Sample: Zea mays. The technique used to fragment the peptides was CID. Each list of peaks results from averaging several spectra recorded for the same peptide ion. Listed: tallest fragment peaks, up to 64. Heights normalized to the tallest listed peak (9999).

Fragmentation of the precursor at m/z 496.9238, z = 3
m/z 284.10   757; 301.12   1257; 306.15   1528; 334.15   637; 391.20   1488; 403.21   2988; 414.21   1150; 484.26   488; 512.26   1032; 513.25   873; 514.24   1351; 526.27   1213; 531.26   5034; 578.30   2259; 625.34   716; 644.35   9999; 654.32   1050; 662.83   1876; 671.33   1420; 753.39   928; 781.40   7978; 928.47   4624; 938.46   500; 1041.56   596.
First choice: FWNLFHLQPMR [99%]
Modifications: none
Formula: C72H101N19O14S
Theoretical neutral mass: 1487.7496 Da
Explained intensity: 91%
Backbone bonds with an ion: 9 of 10
Fragment matches:
301.12 int(WN)
306.15 y2
334.15 b2
391.20 y6²⁺
403.21 y3
414.21 int(WNL)
512.26 int(NLFH)
513.25 y4-H2O
514.24 y4-NH3
526.27 int(FHLQ)
531.26 y4
578.30 y9²⁺
644.35 y5
662.83 y10-NH3²⁺
671.33 y10²⁺
781.40 y6
928.47 y7
1041.56 y8